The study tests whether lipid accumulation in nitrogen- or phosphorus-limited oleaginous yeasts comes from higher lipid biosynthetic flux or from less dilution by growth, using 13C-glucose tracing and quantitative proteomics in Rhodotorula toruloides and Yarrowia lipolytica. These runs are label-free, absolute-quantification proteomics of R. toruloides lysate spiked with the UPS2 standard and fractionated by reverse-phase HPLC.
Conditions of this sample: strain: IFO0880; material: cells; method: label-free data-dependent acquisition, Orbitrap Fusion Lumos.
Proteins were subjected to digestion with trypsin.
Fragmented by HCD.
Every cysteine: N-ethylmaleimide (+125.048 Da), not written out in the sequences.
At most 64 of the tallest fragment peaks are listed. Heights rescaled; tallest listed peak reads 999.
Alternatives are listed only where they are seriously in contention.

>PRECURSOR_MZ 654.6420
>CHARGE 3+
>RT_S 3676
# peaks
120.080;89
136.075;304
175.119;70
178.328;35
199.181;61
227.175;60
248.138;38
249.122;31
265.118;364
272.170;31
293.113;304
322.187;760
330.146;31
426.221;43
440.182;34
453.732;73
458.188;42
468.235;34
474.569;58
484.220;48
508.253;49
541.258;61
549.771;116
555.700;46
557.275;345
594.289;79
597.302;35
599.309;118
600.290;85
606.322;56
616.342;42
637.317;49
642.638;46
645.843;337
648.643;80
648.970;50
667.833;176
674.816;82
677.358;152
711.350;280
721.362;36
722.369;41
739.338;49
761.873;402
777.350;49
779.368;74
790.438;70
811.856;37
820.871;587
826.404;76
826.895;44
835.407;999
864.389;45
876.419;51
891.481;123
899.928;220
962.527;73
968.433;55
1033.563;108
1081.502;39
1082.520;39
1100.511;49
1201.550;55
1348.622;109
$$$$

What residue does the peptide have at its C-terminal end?
Arginine, R.

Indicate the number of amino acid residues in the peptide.
Its length is 16 residues.

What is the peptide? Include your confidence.
  YEFTSHVYRPGTSDFR (0.99)

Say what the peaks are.
120.080 (immonium F) | 136.075 (immonium Y) | 175.119 (y1) | 249.122 (FT internal) | 265.118 (a2) | 293.113 (b2) | 322.187 (y2) | 440.182 (b3) | 458.188 (PGTSD internal) | 468.235 (y8 2+) | 508.253 (y13 3+) | 541.258 (y9-NH3 2+) | 549.771 (y9 2+) | 557.275 (y14 3+) | 599.309 (y10 2+) | 600.290 (y15 3+) | 648.643 (p-H2O 3+) | 648.970 (p-NH3 3+) | 667.833 (y11 2+) | 711.350 (y12 2+) | 761.873 (y13 2+) | 779.368 (y7) | 820.871 (b14 2+) | 826.404 (y14-H2O 2+) | 826.895 (y14-NH3 2+) | 835.407 (y14 2+) | 864.389 (b7) | 899.928 (y15 2+) | 1081.502 (y9-NH3)